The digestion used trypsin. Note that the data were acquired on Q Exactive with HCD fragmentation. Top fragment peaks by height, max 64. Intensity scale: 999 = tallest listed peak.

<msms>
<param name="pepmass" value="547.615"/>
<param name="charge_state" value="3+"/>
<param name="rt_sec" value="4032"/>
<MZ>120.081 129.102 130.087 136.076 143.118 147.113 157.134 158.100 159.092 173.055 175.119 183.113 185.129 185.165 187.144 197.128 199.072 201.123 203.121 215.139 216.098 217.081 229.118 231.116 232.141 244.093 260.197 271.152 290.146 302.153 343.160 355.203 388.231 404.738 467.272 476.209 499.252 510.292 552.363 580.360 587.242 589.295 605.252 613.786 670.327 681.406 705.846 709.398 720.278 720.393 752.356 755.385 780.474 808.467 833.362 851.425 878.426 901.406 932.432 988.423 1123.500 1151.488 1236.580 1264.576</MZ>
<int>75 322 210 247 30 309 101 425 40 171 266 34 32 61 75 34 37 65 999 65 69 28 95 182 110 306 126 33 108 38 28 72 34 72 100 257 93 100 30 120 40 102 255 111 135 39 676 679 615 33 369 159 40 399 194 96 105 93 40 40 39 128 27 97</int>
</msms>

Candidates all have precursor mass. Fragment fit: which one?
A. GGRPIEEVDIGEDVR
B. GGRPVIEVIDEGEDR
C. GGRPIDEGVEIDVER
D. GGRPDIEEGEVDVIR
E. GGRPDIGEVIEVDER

Best fit: B

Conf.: firm, 99%
Peaks accounted for: 175.119 y1, 290.146 y2, 476.209 y4, 605.252 y5, 720.278 y6, 833.362 y7, 932.432 y8, 271.152 b3, 467.272 b5, 580.360 b6, 709.398 b7, 355.203 b7^2, 808.467 b8, 404.738 b8^2, 587.242 y5-H2O, 755.385 y13-NH3^2, 552.363 a6, 681.406 a7, 780.474 a8